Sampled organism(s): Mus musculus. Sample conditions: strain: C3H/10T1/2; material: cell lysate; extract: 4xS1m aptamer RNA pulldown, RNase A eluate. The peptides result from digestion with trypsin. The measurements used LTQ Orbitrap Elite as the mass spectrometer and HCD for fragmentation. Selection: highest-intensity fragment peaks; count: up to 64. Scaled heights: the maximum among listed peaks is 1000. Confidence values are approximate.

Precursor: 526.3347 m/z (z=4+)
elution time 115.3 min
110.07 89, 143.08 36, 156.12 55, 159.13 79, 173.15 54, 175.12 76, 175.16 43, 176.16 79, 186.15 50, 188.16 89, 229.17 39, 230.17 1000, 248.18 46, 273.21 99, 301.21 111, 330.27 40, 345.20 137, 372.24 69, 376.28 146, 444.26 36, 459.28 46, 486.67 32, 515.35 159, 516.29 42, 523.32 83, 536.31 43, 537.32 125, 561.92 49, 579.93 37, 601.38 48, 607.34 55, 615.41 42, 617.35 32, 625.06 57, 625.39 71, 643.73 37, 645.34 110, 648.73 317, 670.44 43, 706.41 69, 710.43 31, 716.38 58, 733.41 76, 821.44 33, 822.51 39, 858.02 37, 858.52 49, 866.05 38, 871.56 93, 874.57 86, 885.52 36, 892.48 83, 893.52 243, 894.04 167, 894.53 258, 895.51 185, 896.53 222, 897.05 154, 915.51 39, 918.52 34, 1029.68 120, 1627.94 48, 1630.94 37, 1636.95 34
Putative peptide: [+229.1629]-AASGEAK[+229.1629]PQAK[+229.1629]K[+229.1629] - 99%
Mods: a TMT 6/10/11-plex tag on the N-terminus, a TMT 6/10/11-plex tag on K7, a TMT 6/10/11-plex tag on K11 and a TMT 6/10/11-plex tag on K12
Formula: C82[13C]16H168N20[15N]4O25
Theoretical neutral mass: 2101.3031 Da
Taxon: Mus musculus
Order not shown by the fragments: P8-K11
What each peak is:
110.07 89 ?, 143.08 36 ?, 156.12 55 ?, 159.13 79 ?, 173.15 54 ?, 175.12 76 ?, 175.16 43 ?, 176.16 79 ?, 186.15 50 ?, 188.16 89 ?, 229.17 39 ?, 230.17 1000 cleaved tag, 248.18 46 ?, 273.21 99 a_1, 301.21 111 b_1, 330.27 40 ?, 345.20 137 ?, 372.24 69 b_2, 376.28 146 y_1, 444.26 36 ?, 459.28 46 b_3, 486.67 32 y_7+++, 515.35 159 y_5++, 516.29 42 b_4, 523.32 83 ?, 536.31 43 ?, 537.32 125 b_7++, 561.92 49 ?, 579.93 37 ?, 601.38 48 y_11+++, 607.34 55 ?, 615.41 42 ?, 617.35 32 a_5, 625.06 57 ?, 625.39 71 ?, 643.73 37 ?, 645.34 110 b_5, 648.73 317 ?, 670.44 43 ?, 706.41 69 ?, 710.43 31 ?, 716.38 58 b_6, 733.41 76 ?, 821.44 33 ?, 822.51 39 y_9++, 858.02 37 ?, 858.52 49 ?, 866.05 38 y_10++, 871.56 93 ?, 874.57 86 ?, 885.52 36 ?, 892.48 83 ?, 893.52 243 ?, 894.04 167 ?, 894.53 258 ?, 895.51 185 ?, 896.53 222 ?, 897.05 154 ?, 915.51 39 ?, 918.52 34 ?, 1029.68 120 y_5, 1627.94 48 ?, 1630.94 37 ?, 1636.95 34 ?